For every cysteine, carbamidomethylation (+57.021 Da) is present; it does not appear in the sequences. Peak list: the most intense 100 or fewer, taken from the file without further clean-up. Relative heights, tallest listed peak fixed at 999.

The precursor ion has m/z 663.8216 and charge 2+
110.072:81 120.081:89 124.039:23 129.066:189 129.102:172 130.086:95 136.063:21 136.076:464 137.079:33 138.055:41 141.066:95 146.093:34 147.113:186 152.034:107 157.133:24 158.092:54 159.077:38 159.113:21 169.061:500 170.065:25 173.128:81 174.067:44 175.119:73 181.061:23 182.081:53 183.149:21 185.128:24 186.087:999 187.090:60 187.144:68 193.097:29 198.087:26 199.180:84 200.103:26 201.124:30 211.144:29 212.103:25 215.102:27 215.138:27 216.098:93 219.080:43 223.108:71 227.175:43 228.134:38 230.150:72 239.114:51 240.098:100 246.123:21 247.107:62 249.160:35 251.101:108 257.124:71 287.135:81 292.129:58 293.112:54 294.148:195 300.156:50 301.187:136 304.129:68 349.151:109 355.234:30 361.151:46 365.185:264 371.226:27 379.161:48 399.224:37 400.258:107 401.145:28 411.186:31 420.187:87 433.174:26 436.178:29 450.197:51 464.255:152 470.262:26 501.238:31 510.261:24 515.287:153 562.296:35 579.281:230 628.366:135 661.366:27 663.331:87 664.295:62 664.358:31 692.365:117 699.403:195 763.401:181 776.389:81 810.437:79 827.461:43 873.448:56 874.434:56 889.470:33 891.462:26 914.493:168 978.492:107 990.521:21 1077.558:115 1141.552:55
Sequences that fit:
1. GQYSQAIDVAM(+15.99)K	high, 99%
Modifications: oxidation on M11; Mass error: +0.1 ppm; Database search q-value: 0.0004; Observed mass: 1325.629 Da
Identified fragments:
mz,ion
129.10,y1-H2O
130.09,y1-NH3
136.08,immonium Y
137.08,immonium Y+i
147.11,y1
157.13,int AI-CO
158.09,a2
169.06,b2-NH3
170.07,b2-NH3+i
185.13,int AI
186.09,b2
187.09,b2+i
198.09,int SQ-H2O
200.10,int QA
215.10,int DV
216.10,int SQ
219.08,int AM(+15.99)
223.11,int YS-CO
230.15,y2-CH4SO
251.10,int YS
287.14,int SQA
292.13,int QY
294.15,y2
300.16,int AID
301.19,y3-CH4SO
349.15,b3
361.15,int QYS-H2O
365.19,y3
379.16,int QYS
399.22,int AIDV
400.26,y4-CH4SO
433.17,int DVAM(+15.99)
436.18,b4
450.20,int YSQA
464.26,y4
579.28,y5
628.37,y6-CH4SO
692.37,y6
699.40,y7-CH4SO
763.40,y7
827.46,y8-CH4SO
873.45,y8-H2O
874.43,y8-NH3
891.46,y8
914.49,y9-CH4SO
978.49,y9
1077.56,y10-CH4SO
1141.55,y10

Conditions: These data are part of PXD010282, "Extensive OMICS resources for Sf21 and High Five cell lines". Species in the dataset: Spodoptera frugiperda and Trichoplusia ni. Sample conditions: strain: Sf21; material: cells; extract: tryptic peptides, high pH reversed-phase prefractionated; method: MaxQuant Andromeda peak list, HCD FTMS. Peptides were generated by digestion with trypsin. Multiply charged fragments may be listed at their singly charged m/z, since the data were charge-deconvoluted.